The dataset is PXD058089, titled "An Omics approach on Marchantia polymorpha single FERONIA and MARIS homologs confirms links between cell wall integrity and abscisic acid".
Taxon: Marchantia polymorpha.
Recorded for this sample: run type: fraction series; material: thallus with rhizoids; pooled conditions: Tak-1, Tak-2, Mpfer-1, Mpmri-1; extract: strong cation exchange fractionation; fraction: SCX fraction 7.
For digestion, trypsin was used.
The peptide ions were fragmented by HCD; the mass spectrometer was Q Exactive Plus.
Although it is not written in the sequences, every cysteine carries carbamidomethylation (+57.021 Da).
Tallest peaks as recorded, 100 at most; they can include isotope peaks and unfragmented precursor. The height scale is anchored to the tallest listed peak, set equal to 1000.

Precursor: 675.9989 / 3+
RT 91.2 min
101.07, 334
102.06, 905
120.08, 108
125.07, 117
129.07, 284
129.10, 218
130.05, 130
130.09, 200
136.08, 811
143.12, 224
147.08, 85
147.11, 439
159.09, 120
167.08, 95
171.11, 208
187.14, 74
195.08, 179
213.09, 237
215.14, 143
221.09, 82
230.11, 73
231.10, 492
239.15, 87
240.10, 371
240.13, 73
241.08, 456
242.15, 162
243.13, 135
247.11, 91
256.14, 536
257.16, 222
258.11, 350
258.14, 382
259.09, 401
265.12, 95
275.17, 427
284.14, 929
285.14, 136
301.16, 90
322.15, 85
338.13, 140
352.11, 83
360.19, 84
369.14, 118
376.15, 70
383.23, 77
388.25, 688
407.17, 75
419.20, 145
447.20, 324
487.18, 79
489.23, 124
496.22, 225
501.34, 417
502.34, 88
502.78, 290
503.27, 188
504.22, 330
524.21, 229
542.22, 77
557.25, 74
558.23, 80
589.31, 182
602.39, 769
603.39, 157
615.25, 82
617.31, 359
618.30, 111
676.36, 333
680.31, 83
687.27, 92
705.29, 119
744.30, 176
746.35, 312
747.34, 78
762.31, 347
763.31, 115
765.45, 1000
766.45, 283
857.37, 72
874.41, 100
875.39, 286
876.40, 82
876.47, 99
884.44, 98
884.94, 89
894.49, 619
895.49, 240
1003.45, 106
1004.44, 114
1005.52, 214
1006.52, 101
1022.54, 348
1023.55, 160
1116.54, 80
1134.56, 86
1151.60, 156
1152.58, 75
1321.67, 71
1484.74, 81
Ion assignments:
y1 +K 147.11
y2 +Q 275.17
y3 +L 388.25
y4 +L 501.34
y5 +T 602.39
y6 +Y 765.45
y6^2+ 383.23
y7 +E 894.49
y8 +Q 1022.54
y9 +E 1151.60
y12 +YGL 1484.74
y14^2+ +PW 884.44
b2 +EE 259.09
b4 +PW 542.22
b5 +Y 705.29
b6 +G 762.31
b7 +L 875.39
b8 +E 1004.44
y1-H2O 129.10
y1-NH3 130.09
y2-H2O 257.16
y2-NH3 258.14
y7-H2O 876.47
y8-NH3 1005.52
y8-H2O^2+ 502.78
y9-NH3 1134.56
b2-H2O 241.08
b3-H2O 338.13
b4-H2O 524.21
b5-H2O 687.27
b6-H2O 744.30
b7-H2O 857.37
a1 102.06
a2 231.10
internal GL-CO 143.12
internal GL 171.11
internal TL-CO 187.14
internal TL 215.14
internal YG 221.09
internal EQ-CO 230.11
internal EQ-H2O 240.10
internal LQ 242.15
internal LE 243.13
internal YT-H2O 247.11
internal PW-CO 256.14
internal EQ 258.11
internal YT 265.12
internal PW 284.14
internal WYG 407.17
internal PWY 447.20
internal PWYG 504.22
internal PWYGL 617.31
internal PWYGLE 746.35
imm(Q) 101.07
imm(Y) 136.08
imm(W) 159.09
internal PW M+1 285.14
y4 M+1 502.34
y8-H2O^2+ M+1 503.27
y5 M+1 603.39
b6 M+1 763.31
y6 M+1 766.45
b7 M+1 876.40
y14^2+ M+1 884.94
y7 M+1 895.49
y8 M+1 1023.55
Candidate: EEPWYGLEQEYTLLQK (0.50); or EEPWYGIEQEYTLLQK (0.50)
These differ only by I and L, which have the same mass.
Measured neutral mass: 2024.975 Da